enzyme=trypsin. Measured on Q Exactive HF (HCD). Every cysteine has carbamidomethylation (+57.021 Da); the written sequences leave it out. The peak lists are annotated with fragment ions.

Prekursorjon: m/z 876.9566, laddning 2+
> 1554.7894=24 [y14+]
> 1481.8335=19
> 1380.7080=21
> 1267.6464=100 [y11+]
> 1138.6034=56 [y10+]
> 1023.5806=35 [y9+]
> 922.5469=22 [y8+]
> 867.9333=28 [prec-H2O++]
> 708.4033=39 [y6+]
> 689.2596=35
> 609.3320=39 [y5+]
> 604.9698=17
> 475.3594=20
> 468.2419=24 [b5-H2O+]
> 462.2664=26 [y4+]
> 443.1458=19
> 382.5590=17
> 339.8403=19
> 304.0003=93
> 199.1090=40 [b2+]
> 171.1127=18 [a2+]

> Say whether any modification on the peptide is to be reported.
No, none.

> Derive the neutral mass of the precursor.
The expression (m/z − 1.00728) × 2 evaluates to 1751.899 Da.

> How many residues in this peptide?
Residues: 16.

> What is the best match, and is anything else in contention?
TPSSLEDTTIVFSSLR
Estimated confidence: 99%

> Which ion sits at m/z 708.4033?
The ion at m/z 708.4033 is y6+, corresponding to the last 6 residues (VFSSLR), charge 1+.

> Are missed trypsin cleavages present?
The peptide contains none.

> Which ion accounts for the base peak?
That peak, m/z 1267.6464, is y11+: the last 11 residues (EDTTIVFSSLR), charge 1+.

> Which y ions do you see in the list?
y4, y5, y6, y8, y9, y10, y11 and y14.